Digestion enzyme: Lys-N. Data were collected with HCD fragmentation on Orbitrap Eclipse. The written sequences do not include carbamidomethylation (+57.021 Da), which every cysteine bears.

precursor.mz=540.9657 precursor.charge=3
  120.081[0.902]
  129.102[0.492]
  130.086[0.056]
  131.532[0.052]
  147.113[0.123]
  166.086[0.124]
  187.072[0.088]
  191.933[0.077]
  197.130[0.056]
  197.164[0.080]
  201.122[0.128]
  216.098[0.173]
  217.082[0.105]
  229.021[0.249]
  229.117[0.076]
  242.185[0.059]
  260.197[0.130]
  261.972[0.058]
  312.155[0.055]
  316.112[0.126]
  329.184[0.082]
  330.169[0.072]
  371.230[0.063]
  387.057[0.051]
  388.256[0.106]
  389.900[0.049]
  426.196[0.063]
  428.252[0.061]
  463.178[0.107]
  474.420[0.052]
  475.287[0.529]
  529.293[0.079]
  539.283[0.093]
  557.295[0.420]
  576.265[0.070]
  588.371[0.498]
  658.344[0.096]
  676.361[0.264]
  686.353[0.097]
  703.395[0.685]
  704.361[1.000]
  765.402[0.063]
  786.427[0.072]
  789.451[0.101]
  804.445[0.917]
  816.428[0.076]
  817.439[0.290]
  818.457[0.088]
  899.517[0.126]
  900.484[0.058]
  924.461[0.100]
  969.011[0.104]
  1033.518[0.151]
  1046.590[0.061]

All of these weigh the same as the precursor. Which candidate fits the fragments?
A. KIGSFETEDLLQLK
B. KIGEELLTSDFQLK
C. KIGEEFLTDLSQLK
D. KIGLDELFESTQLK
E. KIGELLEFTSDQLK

Select C (KIGEEFLTDLSQLK). Matching b and y ions: 4 for A, 6 for B, 13 for C, 4 for D and 5 for E.

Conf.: 0.99
Ions assigned: 704.361 is b6, 804.445 is y7, 120.081 is immonium F, 703.395 is y6, 475.287 is y4, 588.371 is y5, 129.102 is y1-H2O, 557.295 is b5, 817.439 is b7, 676.361 is a6, 216.098 is SQ internal, 1033.518 is b9, 260.197 is y2, 201.122 is LS internal, 899.517 is y8-H2O, 316.112 is GEE internal, 147.113 is y1, 463.178 is GEEF internal, 388.256 is y3, 217.082 is TD internal, 789.451 is a7, 686.353 is b6-H2O, 539.283 is b5-H2O, 187.072 is GE internal, 329.184 is LSQ internal, 529.293 is a5, 229.117 is DL internal, 786.427 is y7-H2O, 371.230 is y3-NH3, 1046.590 is y9-H2O, 428.252 is b4, 242.185 is b2, 900.484 is b8-H2O, 130.086 is y1-NH3